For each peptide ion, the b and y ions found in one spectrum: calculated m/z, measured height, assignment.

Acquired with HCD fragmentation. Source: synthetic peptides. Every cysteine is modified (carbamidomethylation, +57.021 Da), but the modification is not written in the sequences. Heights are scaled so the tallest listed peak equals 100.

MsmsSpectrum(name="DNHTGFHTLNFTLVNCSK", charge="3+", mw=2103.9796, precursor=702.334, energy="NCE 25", peaks=[(147.113, 49, "y1"), (405.170, 37, "b7^2"), (455.694, 64, "b8^2"), (508.218, 34, "y4"), (512.236, 53, "b9^2"), (569.257, 69, "b10^2"), (607.287, 61, "y5"), (642.791, 35, "b11^2"), (648.834, 31, "y11^2"), (693.315, 100, "b12^2"), (720.371, 46, "y6"), (821.419, 43, "y7"), (869.933, 45, "y15^2"), (1082.530, 60, "y9")])

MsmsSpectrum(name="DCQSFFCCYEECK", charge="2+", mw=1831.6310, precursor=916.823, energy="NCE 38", peaks=[(147.113, 23, "y1"), (276.065, 93, "b2"), (307.143, 100, "y2"), (404.123, 20, "b3"), (436.186, 34, "y3"), (491.155, 15, "b4"), (565.229, 41, "y4"), (728.292, 32, "y5"), (888.323, 34, "y6"), (1048.353, 32, "y7"), (1195.422, 21, "y8"), (1342.490, 8, "y9"), (1429.522, 7, "y10")])

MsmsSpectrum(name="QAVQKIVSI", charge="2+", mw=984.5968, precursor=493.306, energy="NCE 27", peaks=[(132.102, 28, "y1"), (200.103, 19, "b2"), (219.134, 100, "y2"), (299.171, 16, "b3"), (318.202, 9, "y3"), (334.708, 2, "b6^2"), (344.224, 3, "y6^2"), (384.242, 2, "b7^2"), (393.758, 6, "y7^2"), (427.230, 4, "b4"), (427.758, 11, "b8^2"), (555.325, 4, "b5"), (559.381, 21, "y5"), (668.409, 11, "b6"), (687.440, 24, "y6"), (767.477, 18, "b7"), (786.508, 25, "y7"), (854.509, 7, "b8"), (857.545, 6, "y8")])

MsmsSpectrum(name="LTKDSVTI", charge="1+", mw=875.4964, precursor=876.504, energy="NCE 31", peaks=[(215.139, 8, "b2"), (233.150, 10, "y2"), (343.234, 19, "b3"), (458.261, 82, "b4"), (545.293, 50, "b5"), (644.361, 100, "b6"), (662.372, 45, "y6"), (745.409, 38, "b7"), (763.420, 23, "y7")])

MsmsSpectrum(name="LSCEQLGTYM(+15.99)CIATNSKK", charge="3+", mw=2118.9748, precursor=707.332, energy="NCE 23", peaks=[(147.113, 4, "y1"), (201.123, 32, "b2"), (275.208, 1, "y2"), (361.154, 8, "b3"), (362.240, 2, "y3"), (461.245, 2, "y8^2"), (476.283, 3, "y4"), (490.197, 10, "b4"), (534.762, 7, "y9^2"), (577.330, 6, "y5"), (616.294, 9, "y10^2"), (618.255, 17, "b5"), (648.367, 18, "y6"), (666.818, 7, "y11^2"), (695.329, 100, "y12^2"), (731.339, 17, "b6"), (751.871, 49, "y13^2"), (761.452, 5, "y7"), (788.361, 2, "b7"), (815.900, 40, "y14^2"), (880.421, 55, "y15^2"), (889.408, 3, "b8"), (921.482, 9, "y8"), (960.437, 90, "y16^2"), (987.442, 1, "b17^2"), (1003.953, 62, "y17^2"), (1052.472, 2, "b9"), (1068.518, 5, "y9"), (1199.507, 1, "b10"), (1231.581, 1, "y10"), (1389.650, 3, "y12"), (1502.734, 1, "y13")])

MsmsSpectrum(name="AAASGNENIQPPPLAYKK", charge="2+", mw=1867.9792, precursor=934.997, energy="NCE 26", peaks=[(143.081, 1, "b2"), (147.113, 1, "y1"), (275.208, 3, "y2"), (301.151, 1, "b4"), (438.271, 6, "y3"), (472.215, 2, "b6"), (509.308, 4, "y4"), (601.258, 5, "b7"), (622.392, 1, "y5"), (715.301, 6, "b8"), (719.445, 5, "y6"), (756.414, 1, "y13^2"), (784.925, 5, "y14^2"), (816.498, 10, "y7"), (828.385, 20, "b9"), (863.960, 11, "y16^2"), (899.478, 2, "y17^2"), (913.551, 100, "y8"), (956.443, 29, "b10"), (1041.609, 9, "y9"), (1053.496, 3, "b11"), (1154.693, 5, "y10"), (1268.736, 7, "y11"), (1360.686, 1, "b14"), (1397.779, 3, "y12"), (1431.723, 1, "b15"), (1568.843, 1, "y14")])

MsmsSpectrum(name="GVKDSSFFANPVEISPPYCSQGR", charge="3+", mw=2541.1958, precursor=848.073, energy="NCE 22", peaks=[(157.097, 1, "b2"), (175.119, 1, "y1"), (232.140, 1, "y2"), (360.199, 1, "y3"), (400.219, 1, "b4"), (434.193, 2, "y7^2"), (447.231, 2, "y4"), (470.232, 1, "b9^2"), (482.719, 95, "y8^2"), (487.251, 1, "b5"), (526.235, 17, "y9^2"), (527.254, 5, "b10^2"), (574.283, 2, "b6"), (575.780, 5, "b11^2"), (582.777, 2, "y10^2"), (607.262, 2, "y5"), (625.314, 6, "b12^2"), (647.298, 2, "y11^2"), (689.836, 18, "b13^2"), (696.832, 1, "y12^2"), (721.352, 4, "b7"), (745.359, 15, "y13^2"), (746.378, 15, "b14^2"), (770.325, 1, "y6"), (789.894, 32, "b15^2"), (802.380, 3, "y14^2"), (837.899, 1, "y15^2"), (838.420, 6, "b16^2"), (867.378, 15, "y7"), (911.433, 1, "y16^2"), (939.457, 5, "b9"), (964.431, 100, "y8"), (968.478, 1, "b18^2"), (1051.463, 34, "y9"), (1053.500, 15, "b10"), (1164.547, 11, "y10"), (1249.621, 4, "b12"), (1293.589, 12, "y11"), (1378.664, 5, "b13"), (1392.658, 1, "y12"), (1489.710, 1, "y13"), (1491.748, 4, "b14"), (1578.780, 10, "b15")])

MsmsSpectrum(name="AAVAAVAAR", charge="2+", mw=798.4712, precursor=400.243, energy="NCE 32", peaks=[(143.081, 24, "b2"), (175.119, 29, "y1"), (208.634, 1, "y4^2"), (242.150, 31, "b3"), (246.156, 5, "y2"), (313.187, 11, "b4"), (317.193, 15, "y3"), (384.224, 4, "b5"), (416.262, 26, "y4"), (483.293, 1, "b6"), (487.299, 59, "y5"), (558.336, 100, "y6"), (657.404, 25, "y7"), (728.441, 3, "y8")])